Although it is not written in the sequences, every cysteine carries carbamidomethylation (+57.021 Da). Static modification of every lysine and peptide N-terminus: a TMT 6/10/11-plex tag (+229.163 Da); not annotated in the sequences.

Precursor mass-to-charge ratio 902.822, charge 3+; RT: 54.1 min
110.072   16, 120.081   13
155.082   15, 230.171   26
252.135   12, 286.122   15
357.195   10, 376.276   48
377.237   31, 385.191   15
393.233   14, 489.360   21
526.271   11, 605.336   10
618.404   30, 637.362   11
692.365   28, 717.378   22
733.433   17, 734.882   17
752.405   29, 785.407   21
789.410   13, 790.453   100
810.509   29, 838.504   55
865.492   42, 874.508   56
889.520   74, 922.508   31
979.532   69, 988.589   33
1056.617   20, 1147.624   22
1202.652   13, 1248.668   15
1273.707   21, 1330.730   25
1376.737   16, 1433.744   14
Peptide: IMMFIGGPATQGPGMVVGDELK
ID confidence: very high
Competing matches: none close
Modified residues: only the fixed ones; Elemental formula: C115[13C]8H202N26[15N]2O33S3; Calculated mass: 2705.4360 Da; Intensity explained: 66%; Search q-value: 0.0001; From protein: Protein transport protein SEC23 (Sec23a, F7F6X6); Protein positions: 286-307; Organism: Rattus norvegicus; Residues the ladder does not order: I1-M3, P8-A9, P13-M15
Labelled peaks:
376.28 → y1+ +K
489.36 → y2+ +L
618.40 → y3+ +E
733.43 → y4+ +D
790.45 → y5+ +G
889.52 → y6+ +V
988.59 → y7+ +V
1273.71 → y10+ +PGM
637.36 → y10++
1330.73 → y11+ +G
605.34 → b3+ +IMM
752.41 → b4+ +F
865.49 → b5+ +I
922.51 → b6+ +G
979.53 → b7+ +G
1147.62 → b9+ +PA
1248.67 → b10+ +T
1376.74 → b11+ +Q
1433.74 → b12+ +G
155.08 → internal GP
286.12 → internal PGM
385.19 → internal PGMV
120.08 → imm. F
230.17 → cleaved tag

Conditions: Species of origin: Rattus norvegicus. enzyme=trypsin. Instrument = Q Exactive HF; fragmentation = HCD.